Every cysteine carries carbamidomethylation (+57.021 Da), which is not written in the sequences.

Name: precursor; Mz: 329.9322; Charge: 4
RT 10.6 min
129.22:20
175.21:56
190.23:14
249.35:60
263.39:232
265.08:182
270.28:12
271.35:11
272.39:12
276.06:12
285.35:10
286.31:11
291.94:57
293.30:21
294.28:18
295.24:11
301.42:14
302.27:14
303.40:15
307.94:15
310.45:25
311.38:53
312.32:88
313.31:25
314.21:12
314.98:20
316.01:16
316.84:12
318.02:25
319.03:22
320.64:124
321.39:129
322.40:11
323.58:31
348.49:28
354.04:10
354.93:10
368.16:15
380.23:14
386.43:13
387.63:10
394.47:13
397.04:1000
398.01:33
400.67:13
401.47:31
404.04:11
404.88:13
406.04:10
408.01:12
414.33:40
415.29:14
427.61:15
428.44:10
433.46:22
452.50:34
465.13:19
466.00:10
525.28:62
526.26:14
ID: HTTGQPLGGHAIK
Chance of being right: 85%
Other possibilities: none of these, probability 15%
Molecular formula: C57H93N19O17; Precursor error: +0.0 ppm; Share of listed intensity explained: 16%; Backbone bonds with an ion: 2 of 12; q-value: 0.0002; Order not fixed by the main ion series: H1-Q5, P6-L7, G8-K13
Marked peaks: 263.39 -> b_5 2+ or y_5 2+, 265.08 -> y_8 3+, 291.94 -> y_6 2+

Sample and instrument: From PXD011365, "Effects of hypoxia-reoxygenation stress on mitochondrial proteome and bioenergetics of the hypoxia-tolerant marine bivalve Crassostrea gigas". Source species: Magallana gigas. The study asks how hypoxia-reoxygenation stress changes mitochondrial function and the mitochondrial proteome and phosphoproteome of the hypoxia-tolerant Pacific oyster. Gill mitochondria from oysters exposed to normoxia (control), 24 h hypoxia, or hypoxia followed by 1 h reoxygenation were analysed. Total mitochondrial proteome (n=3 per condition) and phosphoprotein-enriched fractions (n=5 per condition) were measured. Sample details: material: gill mitochondria; extract: phosphoprotein-enriched mitochondrial proteins. Protease: trypsin. Fragmentation method: CID. The fragment scans are low resolution (about ±0.5 m/z).